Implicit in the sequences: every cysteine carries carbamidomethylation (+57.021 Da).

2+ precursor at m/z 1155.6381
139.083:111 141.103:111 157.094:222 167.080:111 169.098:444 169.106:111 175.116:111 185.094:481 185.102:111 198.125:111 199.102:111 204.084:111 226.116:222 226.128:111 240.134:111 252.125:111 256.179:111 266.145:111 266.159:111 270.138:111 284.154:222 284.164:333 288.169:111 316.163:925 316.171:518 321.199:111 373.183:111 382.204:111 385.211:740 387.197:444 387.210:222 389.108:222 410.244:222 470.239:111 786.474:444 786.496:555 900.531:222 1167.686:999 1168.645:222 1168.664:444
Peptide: (+42.01)-AAVTPAFAPQFPGLNGLGLSIAR
Reliability: speculative, 20%
Alternatives: (+42.01)-AAVTPAFAPQFPGLNGLGLSLAR (speculative, 20%)
These differ only by I and L, which have the same mass.
Fragment matches for the leading candidate: 157.094 -> a2; 167.080 -> b2-H2O; 175.116 -> y1; 185.094 -> b2; 266.145 -> b3-H2O; 284.164 -> b3; 316.171 -> internal-PAF; 373.183 -> internal-PQF; 385.211 -> b4; 387.210 -> internal-PAFA; 470.239 -> internal-PQFP; 786.474 -> y8; 900.531 -> y9; 1167.686 -> y12

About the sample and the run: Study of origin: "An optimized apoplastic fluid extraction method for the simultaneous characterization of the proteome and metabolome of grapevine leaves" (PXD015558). The sample under study is from Vitis vinifera. The sample: material: leaf apoplastic fluid; extract: apoplastic proteins, methanol/ammonium acetate precipitated, in-gel trypsin digest. The proteins were cleaved with trypsin. Analysis was carried out on TripleTOF 6600.